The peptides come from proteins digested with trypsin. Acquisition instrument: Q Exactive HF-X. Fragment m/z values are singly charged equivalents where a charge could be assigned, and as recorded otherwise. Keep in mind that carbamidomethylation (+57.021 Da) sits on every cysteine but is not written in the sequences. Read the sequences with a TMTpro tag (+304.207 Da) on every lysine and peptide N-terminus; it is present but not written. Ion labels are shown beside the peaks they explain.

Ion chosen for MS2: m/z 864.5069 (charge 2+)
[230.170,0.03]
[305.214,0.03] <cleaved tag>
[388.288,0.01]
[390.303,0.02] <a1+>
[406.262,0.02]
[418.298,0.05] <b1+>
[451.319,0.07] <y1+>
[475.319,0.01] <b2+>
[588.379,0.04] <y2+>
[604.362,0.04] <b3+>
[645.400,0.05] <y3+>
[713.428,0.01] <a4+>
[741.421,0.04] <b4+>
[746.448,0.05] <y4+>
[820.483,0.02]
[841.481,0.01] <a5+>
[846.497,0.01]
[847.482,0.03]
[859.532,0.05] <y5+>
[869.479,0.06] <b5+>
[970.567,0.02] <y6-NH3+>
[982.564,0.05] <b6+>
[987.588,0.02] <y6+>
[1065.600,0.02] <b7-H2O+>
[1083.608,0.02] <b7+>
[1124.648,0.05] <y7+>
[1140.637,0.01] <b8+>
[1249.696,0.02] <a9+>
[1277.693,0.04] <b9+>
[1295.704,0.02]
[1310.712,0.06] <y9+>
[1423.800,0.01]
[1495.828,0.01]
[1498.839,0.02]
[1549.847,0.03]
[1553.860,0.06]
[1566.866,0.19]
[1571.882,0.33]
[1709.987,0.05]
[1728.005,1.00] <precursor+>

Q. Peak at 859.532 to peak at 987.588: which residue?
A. Here the gap is 128.056, a match for glutamine (Q) with its residue mass of 128.059.

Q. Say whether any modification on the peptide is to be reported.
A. No modifications to list.

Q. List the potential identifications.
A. IGEHQLTGHK - high

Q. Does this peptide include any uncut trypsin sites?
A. No, none.

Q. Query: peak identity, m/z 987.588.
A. The peak at m/z 987.588 is the ion y6+, which here means the last 6 residues (QLTGHK), charge 1+.

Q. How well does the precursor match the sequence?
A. The calculated m/z is 864.5061, so the error is +1.0 ppm.

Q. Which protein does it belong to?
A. Acetyl-CoA carboxylase kinase (PRKAA2, A0A9F2QYL0), residues 35 to 44.